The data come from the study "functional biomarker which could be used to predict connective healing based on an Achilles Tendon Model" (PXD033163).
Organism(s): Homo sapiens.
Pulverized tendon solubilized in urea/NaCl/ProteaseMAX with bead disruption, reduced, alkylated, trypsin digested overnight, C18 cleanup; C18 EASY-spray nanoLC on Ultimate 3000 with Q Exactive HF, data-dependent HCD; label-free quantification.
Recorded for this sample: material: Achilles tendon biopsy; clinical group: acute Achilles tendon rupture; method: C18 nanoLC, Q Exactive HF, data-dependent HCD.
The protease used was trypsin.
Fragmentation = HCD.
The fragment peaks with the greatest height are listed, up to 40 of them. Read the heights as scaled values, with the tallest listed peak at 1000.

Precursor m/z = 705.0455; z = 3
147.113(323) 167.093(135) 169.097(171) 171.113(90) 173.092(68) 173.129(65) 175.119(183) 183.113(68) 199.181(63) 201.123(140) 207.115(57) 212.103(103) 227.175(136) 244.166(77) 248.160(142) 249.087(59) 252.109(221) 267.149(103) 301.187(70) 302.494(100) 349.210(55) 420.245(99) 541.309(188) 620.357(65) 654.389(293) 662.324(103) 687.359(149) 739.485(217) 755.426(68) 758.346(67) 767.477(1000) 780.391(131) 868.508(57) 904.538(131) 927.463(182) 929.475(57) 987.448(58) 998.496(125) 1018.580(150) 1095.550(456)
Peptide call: [Carbamidomethyl]-VRVELLHNPAFC[Carbamidomethyl]SLATTK
Estimated probability: 70%
Assigned peaks: 147.113 (y_1+), 169.097 (int PA), 173.092 (int AT), 173.129 (int SL-CO), 183.113 (int SL-H2O), 199.181 (int LL-CO), 201.123 (int SL), 212.103 (int NP), 227.175 (int LL), 248.160 (y_2+), 252.109 (int HN), 349.210 (y_3+), 420.245 (y_4+), 541.309 (b_4+), 620.357 (y_6+), 654.389 (b_5+), 739.485 (a_6+), 767.477 (b_6+), 780.391 (y_7+), 904.538 (b_7+), 927.463 (y_8+), 998.496 (y_9+), 1018.580 (b_8+), 1095.550 (y_10+)